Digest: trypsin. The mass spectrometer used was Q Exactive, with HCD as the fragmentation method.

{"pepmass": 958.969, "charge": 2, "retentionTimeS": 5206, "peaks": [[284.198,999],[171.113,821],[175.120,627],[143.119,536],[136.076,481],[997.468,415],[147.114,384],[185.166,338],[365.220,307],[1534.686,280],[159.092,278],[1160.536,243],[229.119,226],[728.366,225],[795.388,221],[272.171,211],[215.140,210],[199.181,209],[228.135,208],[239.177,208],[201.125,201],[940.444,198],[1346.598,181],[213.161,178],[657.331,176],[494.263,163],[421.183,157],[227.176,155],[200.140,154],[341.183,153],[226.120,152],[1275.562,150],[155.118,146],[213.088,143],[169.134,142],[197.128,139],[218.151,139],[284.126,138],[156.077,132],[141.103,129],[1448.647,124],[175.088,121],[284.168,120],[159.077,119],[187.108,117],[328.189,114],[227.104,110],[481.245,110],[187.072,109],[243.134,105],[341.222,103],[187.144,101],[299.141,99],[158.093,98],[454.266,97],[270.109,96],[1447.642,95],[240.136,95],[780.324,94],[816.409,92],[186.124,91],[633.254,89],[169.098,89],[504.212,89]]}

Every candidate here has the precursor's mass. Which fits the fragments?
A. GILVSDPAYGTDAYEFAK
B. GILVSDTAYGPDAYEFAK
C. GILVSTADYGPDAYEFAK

C. The b and y ion matches total 10 for A, 13 for B and 15 for C.

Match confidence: confident
Explained peaks:
284.20: b3+
171.11: b2+
143.12: a2+
136.08: imm Y
997.47: y9+
147.11: y1+
185.17: int. LV-CO
365.22: y3+
1534.69: y14+
1160.54: y10+
728.37: y6+
199.18: int. IL-CO
201.13: y2-NH3+
940.44: y8+
1346.60: y12+
213.16: int. LV
657.33: y5+
494.26: y4+
227.18: int. IL
200.14: y2-H2O+
1275.56: y11+
213.09: int. PD
218.15: y2+
284.13: int. PDA
1448.65: y13+ isotope
159.08: int. AD-CO
187.11: int. VS
187.07: int. AD
270.11: int. GPD
1447.64: y13+
169.10: int. VS-H2O